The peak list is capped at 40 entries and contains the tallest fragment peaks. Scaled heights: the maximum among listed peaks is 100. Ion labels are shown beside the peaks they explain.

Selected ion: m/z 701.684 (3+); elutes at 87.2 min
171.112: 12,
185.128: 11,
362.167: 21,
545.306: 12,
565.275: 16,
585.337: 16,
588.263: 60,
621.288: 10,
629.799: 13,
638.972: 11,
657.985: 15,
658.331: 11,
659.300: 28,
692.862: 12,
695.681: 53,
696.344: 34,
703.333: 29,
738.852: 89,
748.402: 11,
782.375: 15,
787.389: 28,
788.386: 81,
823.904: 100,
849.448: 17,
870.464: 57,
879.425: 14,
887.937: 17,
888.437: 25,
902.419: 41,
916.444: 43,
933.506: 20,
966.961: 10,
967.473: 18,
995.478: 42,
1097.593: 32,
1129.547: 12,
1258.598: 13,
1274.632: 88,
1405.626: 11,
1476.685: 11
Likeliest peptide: none found
Precursor neutral mass: 2102.030 Da

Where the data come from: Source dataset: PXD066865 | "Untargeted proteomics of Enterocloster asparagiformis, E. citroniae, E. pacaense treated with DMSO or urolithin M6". The peptides come from proteins digested with trypsin. Spectra were acquired on Orbitrap Fusion.